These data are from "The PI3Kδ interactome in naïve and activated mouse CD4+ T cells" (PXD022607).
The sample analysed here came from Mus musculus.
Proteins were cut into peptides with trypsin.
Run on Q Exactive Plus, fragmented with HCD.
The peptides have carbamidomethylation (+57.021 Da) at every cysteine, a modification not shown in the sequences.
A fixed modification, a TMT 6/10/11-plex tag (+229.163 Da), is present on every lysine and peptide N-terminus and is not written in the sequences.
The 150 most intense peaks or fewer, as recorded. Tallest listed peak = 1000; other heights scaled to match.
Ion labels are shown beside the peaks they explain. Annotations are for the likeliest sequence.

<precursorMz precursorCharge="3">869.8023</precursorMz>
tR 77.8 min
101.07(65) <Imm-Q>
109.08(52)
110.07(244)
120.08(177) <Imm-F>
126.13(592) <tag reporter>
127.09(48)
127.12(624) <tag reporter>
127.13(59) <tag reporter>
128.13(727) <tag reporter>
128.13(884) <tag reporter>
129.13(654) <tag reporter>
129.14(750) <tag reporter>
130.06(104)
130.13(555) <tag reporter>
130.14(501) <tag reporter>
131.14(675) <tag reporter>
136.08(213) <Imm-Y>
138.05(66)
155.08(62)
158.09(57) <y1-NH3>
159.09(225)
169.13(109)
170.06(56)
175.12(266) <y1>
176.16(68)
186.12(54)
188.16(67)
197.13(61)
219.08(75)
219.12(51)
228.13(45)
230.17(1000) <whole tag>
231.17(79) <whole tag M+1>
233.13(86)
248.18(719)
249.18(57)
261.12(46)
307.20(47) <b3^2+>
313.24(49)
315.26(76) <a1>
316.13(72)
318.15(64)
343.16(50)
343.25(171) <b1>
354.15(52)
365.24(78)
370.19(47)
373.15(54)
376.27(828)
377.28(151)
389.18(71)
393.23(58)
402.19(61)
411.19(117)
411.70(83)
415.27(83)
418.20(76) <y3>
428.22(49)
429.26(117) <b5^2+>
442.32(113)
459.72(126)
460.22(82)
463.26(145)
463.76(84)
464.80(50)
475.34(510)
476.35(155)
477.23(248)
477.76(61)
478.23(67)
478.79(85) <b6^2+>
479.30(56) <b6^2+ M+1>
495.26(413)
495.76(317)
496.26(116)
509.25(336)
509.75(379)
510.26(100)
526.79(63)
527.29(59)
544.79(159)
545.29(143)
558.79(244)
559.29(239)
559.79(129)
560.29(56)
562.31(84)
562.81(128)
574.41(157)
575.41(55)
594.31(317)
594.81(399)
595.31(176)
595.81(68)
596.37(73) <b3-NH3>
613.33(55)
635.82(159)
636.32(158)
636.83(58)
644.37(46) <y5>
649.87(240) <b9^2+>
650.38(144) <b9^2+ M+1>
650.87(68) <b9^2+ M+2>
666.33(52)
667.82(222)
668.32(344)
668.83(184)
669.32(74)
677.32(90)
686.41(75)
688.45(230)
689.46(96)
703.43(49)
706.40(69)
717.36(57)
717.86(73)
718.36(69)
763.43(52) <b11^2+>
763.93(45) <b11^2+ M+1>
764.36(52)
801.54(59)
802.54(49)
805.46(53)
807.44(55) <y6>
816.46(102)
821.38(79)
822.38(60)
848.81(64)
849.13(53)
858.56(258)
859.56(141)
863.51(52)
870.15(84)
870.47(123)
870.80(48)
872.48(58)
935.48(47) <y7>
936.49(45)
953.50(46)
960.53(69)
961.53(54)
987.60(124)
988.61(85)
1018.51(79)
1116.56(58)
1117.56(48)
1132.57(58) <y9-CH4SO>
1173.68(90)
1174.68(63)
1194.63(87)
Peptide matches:
1. LRNPFVINDLNM(+15.99)QYLIQDR: good
Formula: C113[13C]4H188N31[15N]O33S | Precursor mass error: +0.3 ppm | Explained intensity: 39% | Bonds covered: 11 of 18 | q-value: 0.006 | Source protein: Inositol hexakisphosphate and diphosphoinositol-pentakisphosphate kinase 2 (Ppip5k2, Q6ZQB6) | Species: Mus musculus | Neutral mass: 2606.385 Da